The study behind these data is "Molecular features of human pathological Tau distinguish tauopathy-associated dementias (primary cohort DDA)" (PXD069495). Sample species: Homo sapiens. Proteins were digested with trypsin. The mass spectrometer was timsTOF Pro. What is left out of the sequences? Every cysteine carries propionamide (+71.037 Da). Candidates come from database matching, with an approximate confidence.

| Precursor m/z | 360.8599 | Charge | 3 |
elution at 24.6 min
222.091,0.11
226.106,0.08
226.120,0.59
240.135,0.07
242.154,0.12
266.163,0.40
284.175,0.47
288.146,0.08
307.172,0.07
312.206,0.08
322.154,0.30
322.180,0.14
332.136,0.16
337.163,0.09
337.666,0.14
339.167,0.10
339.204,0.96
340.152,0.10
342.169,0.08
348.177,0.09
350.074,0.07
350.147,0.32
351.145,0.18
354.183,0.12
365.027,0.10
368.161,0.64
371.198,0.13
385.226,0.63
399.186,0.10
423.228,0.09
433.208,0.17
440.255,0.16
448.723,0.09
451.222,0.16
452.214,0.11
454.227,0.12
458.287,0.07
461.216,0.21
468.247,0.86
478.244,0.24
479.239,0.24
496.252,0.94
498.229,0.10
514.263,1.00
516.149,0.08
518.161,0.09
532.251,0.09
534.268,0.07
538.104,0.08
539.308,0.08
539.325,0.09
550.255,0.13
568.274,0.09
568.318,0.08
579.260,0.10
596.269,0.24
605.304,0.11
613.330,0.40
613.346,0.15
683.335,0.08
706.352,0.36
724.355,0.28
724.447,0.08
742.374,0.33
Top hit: PQIEVETHK
Estimated probability: 99%
Mods: none
Formula: C47H77N13O16
Calculated mass: 1079.5611 Da
Explained intensity: 59%
Backbone bonds with an ion: 6 of 8
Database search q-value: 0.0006
Protein's organism: Homo sapiens
Precursor neutral mass: 1079.558 Da
Order not shown by the fragments: P1-Q2, H8-K9
Labelled peaks: 226.120 -> b2; 266.163 -> y2-H2O; 284.175 -> y2; 307.172 -> y5^2; 322.180 -> b3-NH3; 339.204 -> b3; 350.147 -> internal-ETH-H2O; 368.161 -> internal-ETH; 385.226 -> y3; 440.255 -> a4; 451.222 -> b4-NH3; 468.247 -> b4; 496.252 -> y4-H2O; 514.263 -> y4; 613.330 -> y5; 724.355 -> y6-H2O; 742.374 -> y6